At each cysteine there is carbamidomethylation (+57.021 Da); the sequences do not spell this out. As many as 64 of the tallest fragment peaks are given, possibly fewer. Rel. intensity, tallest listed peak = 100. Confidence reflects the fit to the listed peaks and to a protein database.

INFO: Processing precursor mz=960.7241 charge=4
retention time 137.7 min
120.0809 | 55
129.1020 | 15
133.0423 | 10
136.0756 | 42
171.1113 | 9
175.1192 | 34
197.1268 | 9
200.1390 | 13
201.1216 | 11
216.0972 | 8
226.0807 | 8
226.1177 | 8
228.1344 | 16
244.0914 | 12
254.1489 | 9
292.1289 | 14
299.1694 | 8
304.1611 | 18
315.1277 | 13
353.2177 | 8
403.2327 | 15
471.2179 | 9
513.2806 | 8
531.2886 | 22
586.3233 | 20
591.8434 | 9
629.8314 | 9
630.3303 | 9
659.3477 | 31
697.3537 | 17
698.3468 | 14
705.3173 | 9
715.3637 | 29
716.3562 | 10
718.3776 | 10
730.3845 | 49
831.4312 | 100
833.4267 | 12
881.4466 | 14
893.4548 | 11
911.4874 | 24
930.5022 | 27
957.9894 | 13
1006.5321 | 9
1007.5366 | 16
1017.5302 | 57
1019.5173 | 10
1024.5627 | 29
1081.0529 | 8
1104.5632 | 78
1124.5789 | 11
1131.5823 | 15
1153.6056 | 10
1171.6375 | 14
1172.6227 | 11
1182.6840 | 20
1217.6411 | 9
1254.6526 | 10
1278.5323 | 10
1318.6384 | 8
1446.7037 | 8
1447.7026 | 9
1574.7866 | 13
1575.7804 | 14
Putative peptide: IGTVSQEPVLFSCSVAENIAYGADNLSSVTAQQVER (secure)
Mods: only the fixed ones
Error: -0.3 ppm
Matched intensity: 76%
Backbone bonds with an ion: 19 of 35
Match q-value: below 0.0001
Protein match: ATP-binding cassette sub-family B member 10, mitochondrial (Abcb10, Q9JI39)
Location: 535-570
Species: Mus musculus
Order taken from the database: I1-G2, T3-Q6, P8-V9, S12-Y21, G22-A23, D24-N25
Fragment assignments: F immonium = 120.0809, C(cam) immonium = 133.0423, Y immonium = 136.0756, b2 = 171.1113, y1 = 175.1192, internal PV = 197.1268, internal NI-28 = 200.1390, internal TV = 201.1216, internal SQ = 216.0972, internal EN-18 = 226.0807, internal NI = 228.1344, internal EN = 244.0914, b3-18 = 254.1489, internal AYG = 292.1289, internal NIA = 299.1694, y2 = 304.1611, internal AEN = 315.1277, b4-18 = 353.2177, y3 = 403.2327, y4-18 = 513.2806, y4 = 531.2886, b6 = 586.3233, y5 = 659.3477, b7-18 = 697.3537, b7 = 715.3637, y6 = 730.3845, y7 = 831.4312, b9 = 911.4874, y8 = 930.5022, b10-17 = 1007.5366, y9 = 1017.5302, b10 = 1024.5627, y10 = 1104.5632, b11 = 1171.6375, y11 = 1217.6411, y13 = 1446.7037, y13 M+1 = 1447.7026, y15 = 1574.7866, y15 M+1 = 1575.7804

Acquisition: Sample source (organism): Mus musculus. The sample: genotype: wild type; material: heart; extract: integral membrane fraction (carbonate-extracted); time: adult. For digestion, trypsin was used.